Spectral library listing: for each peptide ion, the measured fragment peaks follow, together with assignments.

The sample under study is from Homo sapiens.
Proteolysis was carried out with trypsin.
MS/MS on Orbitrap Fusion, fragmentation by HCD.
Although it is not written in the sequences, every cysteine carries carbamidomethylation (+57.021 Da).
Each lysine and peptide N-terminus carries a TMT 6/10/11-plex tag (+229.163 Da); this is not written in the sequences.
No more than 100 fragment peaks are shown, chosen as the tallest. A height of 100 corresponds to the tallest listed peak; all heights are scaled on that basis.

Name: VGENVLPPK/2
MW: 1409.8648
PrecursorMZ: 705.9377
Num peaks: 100
120.081 3
133.042 4
136.075 8
145.097 2
155.081 2
158.092 2
167.081 2
173.149 5
175.119 15
175.155 6
186.151 4
188.159 6
211.144 2
212.102 5
216.097 2
223.155 2
226.117 5
226.276 7
227.103 3
229.164 4
230.169 100 cleaved tag
248.180 10
251.150 3
299.134 2
301.112 2 int GEN
301.242 9 a1
321.155 2
329.238 8 b1
331.217 3
338.182 7
363.177 2
364.234 2
365.237 22
372.188 2
376.275 40 y1
386.259 5 b2
392.231 4
393.233 60
400.182 3 int GENV
402.185 2
407.199 2
412.255 2
413.253 4
416.262 2
473.248 2
473.327 18 y2
477.320 3
478.321 13
485.301 2
487.312 4
505.323 7
506.316 71
510.322 2
515.300 8 b3
538.317 4
547.249 4
549.360 12
552.370 2 y3-H2O
556.326 4
562.350 2
564.262 2
565.282 4
569.375 3
570.379 57 y3
574.318 3
576.357 6
577.353 91
590.407 4
591.270 2
601.353 4 a4
602.320 2
606.385 5
627.363 2
629.343 27 b4
641.359 3
661.322 2
671.287 2
677.395 2
678.400 33
683.466 7 y4
687.314 4
688.314 8
697.424 3 prec-NH3++
700.417 18 a5
719.472 7
727.418 3
728.413 32 b5
750.360 2
797.498 2
813.503 6 a6
821.433 2
832.550 3
836.437 2
841.497 28 b6
849.429 2
1252.711 4
1253.723 6
1254.698 5
1255.725 4
1256.747 4
Confidence in the match: 99%

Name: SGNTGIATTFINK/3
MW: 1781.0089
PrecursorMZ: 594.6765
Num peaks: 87
120.080 75 Imm-F
120.091 6
143.118 6
155.081 6
158.093 6
159.092 5
167.081 6
173.149 7
175.119 15
181.059 4
185.091 11
197.129 4
221.128 5 int TF-CO
226.270 32
230.170 65 cleaved tag
230.198 7
231.114 5 int TF-H2O
238.118 12
242.150 4 int GIA
248.180 9
249.122 4 int TF
259.141 4
277.642 4
281.161 4
286.153 18
289.211 3 a1
295.160 5
313.241 4
314.666 15
315.256 5
317.200 8 b1
323.671 9
330.269 4
343.253 21
362.233 10
366.216 3
374.230 4
376.275 43 y1
380.217 7
393.230 4
415.729 4
423.232 13
424.241 4
428.347 4
429.274 9
456.336 27
460.266 7 a3
461.266 7
471.263 3
473.293 7 y2-NH3
486.775 5
487.284 5
488.264 8 b3
490.319 68 y2
503.301 5 y7-H2O++
503.808 8
505.314 10
517.310 6
561.320 5 a4
589.311 8 b4
603.402 40 y3
610.415 15
616.358 5
618.341 7 a5
633.378 8
646.333 100 b5
652.300 13
679.829 5
687.381 7
731.420 18 a6
750.472 22 y4
751.464 5
759.415 40 b6
781.342 8
812.450 4 b7-H2O
830.452 18 b7
831.466 7
851.515 9 y5
869.491 5
913.497 7 b8-H2O
920.521 4
931.504 5 b8
1005.606 6 y7-H2O
1014.531 9 b9-H2O
1018.580 4
1019.547 5
1032.567 5
Confidence in the match: 99%